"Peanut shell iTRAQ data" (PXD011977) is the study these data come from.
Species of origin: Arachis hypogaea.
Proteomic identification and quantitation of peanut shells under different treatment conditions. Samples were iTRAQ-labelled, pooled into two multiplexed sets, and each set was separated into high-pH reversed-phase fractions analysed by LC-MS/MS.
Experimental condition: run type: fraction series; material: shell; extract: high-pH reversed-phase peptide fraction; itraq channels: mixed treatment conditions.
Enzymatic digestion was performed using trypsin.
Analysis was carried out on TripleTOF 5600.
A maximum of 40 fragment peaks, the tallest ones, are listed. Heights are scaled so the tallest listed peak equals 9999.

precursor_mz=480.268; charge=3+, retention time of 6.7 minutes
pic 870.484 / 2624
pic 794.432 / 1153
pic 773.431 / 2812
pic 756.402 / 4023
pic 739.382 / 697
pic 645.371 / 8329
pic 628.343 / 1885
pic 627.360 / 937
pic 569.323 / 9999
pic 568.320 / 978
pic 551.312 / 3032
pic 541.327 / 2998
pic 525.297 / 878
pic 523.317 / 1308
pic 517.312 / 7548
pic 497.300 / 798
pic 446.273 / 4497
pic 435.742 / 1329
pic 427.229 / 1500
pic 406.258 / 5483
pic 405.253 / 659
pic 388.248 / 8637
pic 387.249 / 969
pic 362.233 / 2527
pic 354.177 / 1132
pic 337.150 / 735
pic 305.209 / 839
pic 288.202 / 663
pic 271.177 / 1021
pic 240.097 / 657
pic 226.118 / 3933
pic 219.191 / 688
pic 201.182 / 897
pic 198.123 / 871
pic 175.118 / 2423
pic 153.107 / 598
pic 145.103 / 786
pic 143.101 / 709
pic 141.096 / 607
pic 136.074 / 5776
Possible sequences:
- [iTRAQ8plex]-TYPQQAGTIR [near certain, 99%]
Molecular formula: C56[13C]7H103N18[15N]O19
Intensity explained: 76%
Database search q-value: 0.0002
Precursor neutral mass: 1437.782 Da
Order not fixed by the main ion series: G7-T8
Labelled peaks:
pic 870.484 / 2624 y8
pic 794.432 / 1153 b4
pic 773.431 / 2812 y7
pic 756.402 / 4023 y7-NH3
pic 739.382 / 697 ?
pic 645.371 / 8329 y6
pic 628.343 / 1885 y6-NH3
pic 627.360 / 937 y6-H2O
pic 569.323 / 9999 b2
pic 568.320 / 978 ?
pic 551.312 / 3032 b2-H2O
pic 541.327 / 2998 a2
pic 525.297 / 878 ?
pic 523.317 / 1308 ?
pic 517.312 / 7548 y5
pic 497.300 / 798 ?
pic 446.273 / 4497 y4
pic 435.742 / 1329 y8++
pic 427.229 / 1500 y8-NH3++
pic 406.258 / 5483 b1
pic 405.253 / 659 ?
pic 388.248 / 8637 ?
pic 387.249 / 969 ?
pic 362.233 / 2527 ?
pic 354.177 / 1132 int PQQ
pic 337.150 / 735 ?
pic 305.209 / 839 ?
pic 288.202 / 663 y2
pic 271.177 / 1021 y2-NH3
pic 240.097 / 657 ?
pic 226.118 / 3933 int PQ
pic 219.191 / 688 ?
pic 201.182 / 897 ?
pic 198.123 / 871 int PQ-CO
pic 175.118 / 2423 y1
pic 153.107 / 598 ?
pic 145.103 / 786 ?
pic 143.101 / 709 ?
pic 141.096 / 607 ?
pic 136.074 / 5776 Imm-Y